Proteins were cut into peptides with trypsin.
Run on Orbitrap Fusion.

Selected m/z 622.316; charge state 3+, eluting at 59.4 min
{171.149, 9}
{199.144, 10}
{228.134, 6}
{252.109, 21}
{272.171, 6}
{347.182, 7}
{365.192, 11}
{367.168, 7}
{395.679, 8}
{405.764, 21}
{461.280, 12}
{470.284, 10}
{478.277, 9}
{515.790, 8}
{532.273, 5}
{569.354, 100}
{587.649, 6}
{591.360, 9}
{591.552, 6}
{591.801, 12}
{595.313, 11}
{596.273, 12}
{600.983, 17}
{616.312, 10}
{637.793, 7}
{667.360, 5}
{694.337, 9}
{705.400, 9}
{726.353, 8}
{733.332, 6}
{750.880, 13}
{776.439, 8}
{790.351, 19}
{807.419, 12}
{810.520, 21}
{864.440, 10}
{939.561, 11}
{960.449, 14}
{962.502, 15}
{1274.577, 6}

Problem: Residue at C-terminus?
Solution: Lysine (K)

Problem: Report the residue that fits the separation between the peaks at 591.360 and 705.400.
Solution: The residue mass of asparagine (N) is 114.043, which matches the gap of 114.040.

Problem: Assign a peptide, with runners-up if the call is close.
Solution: HNIIINAEGIGHSGSM(+15.99)AK [confident, 99%]

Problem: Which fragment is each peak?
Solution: internal NI 228.134 | b2 252.109 | b3-H2O 347.182 | b3 365.192 | y7++ 367.168 | y8++ 395.679 | b4 478.277 | y6-CH4SO 532.273 | b5 591.360 | y6 596.273 | parent-CH4SO+++ 600.983 | parent-H2O+++ 616.312 | y13++ 637.793 | y14++ 694.337 | b6 705.400 | y8-CH4SO 726.353 | y7 733.332 | b15++ 750.880 | b7 776.439 | y8 790.351 | y16++ 807.419 | y17++ 864.440 | y10 960.449 | b9 962.502 | y13 1274.577

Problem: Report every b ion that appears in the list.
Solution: b2, b3, b4, b5, b6, b7, b9 and b15.

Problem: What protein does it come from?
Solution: ATP-dependent 6-phosphofructokinase (pfkA, A0A3E2V1S3, Enterocloster citroniae), residues 220 to 237 (other genes whose proteins hold it: 1).

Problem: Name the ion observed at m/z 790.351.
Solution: mz=790.351; ion=y8; description=the last 8 residues (GHSGSMAK), charge 1+